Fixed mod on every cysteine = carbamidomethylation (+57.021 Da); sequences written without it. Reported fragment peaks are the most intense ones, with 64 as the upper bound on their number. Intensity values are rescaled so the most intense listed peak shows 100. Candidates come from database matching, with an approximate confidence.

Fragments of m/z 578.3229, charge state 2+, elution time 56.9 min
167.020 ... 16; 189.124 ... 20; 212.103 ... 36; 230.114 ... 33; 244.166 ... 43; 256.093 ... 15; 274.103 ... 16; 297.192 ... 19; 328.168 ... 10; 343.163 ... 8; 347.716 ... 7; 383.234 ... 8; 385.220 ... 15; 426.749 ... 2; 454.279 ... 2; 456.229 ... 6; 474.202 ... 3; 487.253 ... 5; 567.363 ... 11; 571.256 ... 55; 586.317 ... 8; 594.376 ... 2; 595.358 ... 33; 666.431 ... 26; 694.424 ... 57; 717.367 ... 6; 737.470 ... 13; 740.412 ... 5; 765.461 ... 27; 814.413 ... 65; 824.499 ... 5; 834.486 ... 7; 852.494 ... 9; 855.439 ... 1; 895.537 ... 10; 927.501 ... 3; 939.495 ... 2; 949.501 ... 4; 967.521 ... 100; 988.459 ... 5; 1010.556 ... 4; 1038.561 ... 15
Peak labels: y2+ 189.12, b3+ 385.22, b5+ 595.36, b6+ 694.42, b6++ 347.72, b7+ 765.46, b7++ 383.23, b8+ 852.49, b8++ 426.75, b9+ 967.52, b10+ 1038.56, b8-H2O+ 834.49, b9-H2O+ 949.50, a5+ 567.36, a6+ 666.43, a7+ 737.47, a8+ 824.50, a10+ 1010.56, internal ASD-H2O 256.09, internal ASD 274.10
Top hit: LDRPIVASDAV
Assignment confidence: secure, 99%
Could also be: none found
Mods: none; Theoretical neutral mass: 1154.6295 Da; Intensity explained: 53%; Backbone bonds with an ion: 7 of 10; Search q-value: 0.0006; Protein: trypsin (LOC101448046, M4V2E4); Residues: 84-94; Organism: Salmo salar; Measured neutral mass: 1154.631 Da; Peptide ends: one end was not made by the enzyme; Order not shown by the fragments: L1-R3, P4-I5

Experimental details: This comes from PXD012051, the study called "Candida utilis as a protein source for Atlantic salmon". The sample under study is from Salmo salar. Sample details: material: blood plasma. The peptides result from digestion with trypsin. Measurements were performed with Q Exactive as the instrument.